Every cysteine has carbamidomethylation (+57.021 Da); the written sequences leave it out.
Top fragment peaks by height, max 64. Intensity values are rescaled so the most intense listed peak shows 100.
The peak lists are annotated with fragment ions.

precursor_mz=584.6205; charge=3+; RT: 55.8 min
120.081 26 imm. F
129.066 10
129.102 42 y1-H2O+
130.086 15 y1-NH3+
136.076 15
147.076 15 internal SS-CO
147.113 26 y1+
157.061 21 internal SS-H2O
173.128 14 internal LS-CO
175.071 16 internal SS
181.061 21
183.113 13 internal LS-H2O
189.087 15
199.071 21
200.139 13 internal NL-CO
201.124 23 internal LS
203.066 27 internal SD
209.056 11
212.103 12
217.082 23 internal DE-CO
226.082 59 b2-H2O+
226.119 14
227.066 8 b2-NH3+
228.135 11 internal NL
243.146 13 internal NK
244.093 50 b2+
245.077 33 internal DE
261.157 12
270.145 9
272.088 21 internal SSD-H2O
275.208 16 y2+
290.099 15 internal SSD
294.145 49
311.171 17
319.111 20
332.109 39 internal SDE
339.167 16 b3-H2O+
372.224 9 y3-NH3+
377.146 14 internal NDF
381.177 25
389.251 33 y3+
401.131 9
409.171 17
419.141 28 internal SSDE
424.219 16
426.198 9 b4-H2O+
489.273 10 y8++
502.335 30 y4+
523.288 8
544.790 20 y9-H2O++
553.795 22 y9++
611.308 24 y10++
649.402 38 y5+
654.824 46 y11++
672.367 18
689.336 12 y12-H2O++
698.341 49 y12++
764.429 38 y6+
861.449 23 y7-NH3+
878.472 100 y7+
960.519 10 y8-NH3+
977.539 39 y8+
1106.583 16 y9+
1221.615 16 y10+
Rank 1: ENLSSDEVNDFLNKK - confident, 99%
PTMs: none
Elemental formula: C74H118N20O29
Precursor neutral mass: 1750.840 Da
Stretches of unproven order: E1-N2

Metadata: The digest was prepared with trypsin. Mass spectrometer Orbitrap Exploris 480, fragmentation HCD.